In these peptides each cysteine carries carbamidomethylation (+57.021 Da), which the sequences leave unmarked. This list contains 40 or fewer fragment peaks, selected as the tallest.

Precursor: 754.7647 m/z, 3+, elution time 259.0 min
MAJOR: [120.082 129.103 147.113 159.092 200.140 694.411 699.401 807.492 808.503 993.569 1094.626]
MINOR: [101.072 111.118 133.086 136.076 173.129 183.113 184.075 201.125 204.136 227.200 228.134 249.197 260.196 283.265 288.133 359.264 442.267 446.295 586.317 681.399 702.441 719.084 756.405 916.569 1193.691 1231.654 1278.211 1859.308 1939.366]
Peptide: QVLSGTLLADAVTWLFTSVLK, probability 0.99
Modifications: none
Chemical formula: C106H172N24O30
Calculated monoisotopic mass: 2261.2671 Da
Precursor mass error: +2.3 ppm
From protein: Exportin-5 (XPO5, Q9HAV4)
Residues: 1058-1078
Observed mass: 2261.272 Da
Stretches of unproven order: Q1-V2, L3-T6, L8-A11, F16-T17
Fragment matches:
y_1	147.113
y_2	260.196
y_3	359.264
y_4	446.295
y_6	694.411
y_7	807.492
y_8	993.569
y_9	1094.626
y_10	1193.691
b_2	228.134
b_6	586.317
b_7	699.401
y_1-H2O	129.103
b_7-H2O	681.399
a_1	101.072
a_2	200.140
LS-CO internal	173.129
LS-H2O internal	183.113
LS internal	201.125
TW internal	288.133
imm(F)	120.082
imm(W)	159.092

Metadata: The analysed material came from Homo sapiens. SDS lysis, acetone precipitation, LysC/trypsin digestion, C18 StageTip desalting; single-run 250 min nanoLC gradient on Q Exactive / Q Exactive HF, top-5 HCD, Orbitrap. The sample: material: cell line; strain: TOV112D. For digestion, trypsin was used. Frag. method: HCD.